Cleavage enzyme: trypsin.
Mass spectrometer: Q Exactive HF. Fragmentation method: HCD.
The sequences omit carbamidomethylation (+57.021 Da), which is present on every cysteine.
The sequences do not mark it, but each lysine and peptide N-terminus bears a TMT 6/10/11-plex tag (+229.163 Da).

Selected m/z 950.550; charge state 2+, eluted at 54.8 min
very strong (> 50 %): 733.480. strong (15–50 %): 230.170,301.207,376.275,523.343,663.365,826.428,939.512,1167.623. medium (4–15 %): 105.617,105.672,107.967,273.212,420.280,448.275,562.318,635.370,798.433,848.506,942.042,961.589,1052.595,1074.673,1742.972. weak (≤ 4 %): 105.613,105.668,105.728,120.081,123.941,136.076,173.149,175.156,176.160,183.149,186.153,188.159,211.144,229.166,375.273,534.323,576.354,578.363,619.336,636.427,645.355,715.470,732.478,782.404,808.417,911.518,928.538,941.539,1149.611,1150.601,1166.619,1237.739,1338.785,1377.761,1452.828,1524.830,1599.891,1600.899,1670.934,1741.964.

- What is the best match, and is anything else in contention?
  AFNTYILDPIFK (confidence 99%)

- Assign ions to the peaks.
  immonium F 120.081, immonium Y 136.076, PI-CO internal 183.149, PI internal 211.144, tag ion 230.170, a1 273.212, b1 301.207, y1 376.275, a2 420.280, b2 448.275, y2 523.343, a3 534.323, b3 562.318, a4 635.370, y3 636.427, b4-H2O 645.355, b4 663.365, y4-H2O 715.470, y4 733.480, a5 798.433, b5-H2O 808.417, b5 826.428, y5 848.506, a6 911.518, b6 939.512, prec-H2O²⁺ 941.539, prec-NH3²⁺ 942.042, y6 961.589, b7 1052.595, y7 1074.673, b8-H2O 1149.611, b8-NH3 1150.601, b8 1167.623, y8 1237.739, y9 1338.785, b10 1377.761, y10 1452.828, b11 1524.830, y11 1599.891, y11 isotope 1600.899

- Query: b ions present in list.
  b1, b2, b3, b4, b5, b6, b7, b8, b10 and b11.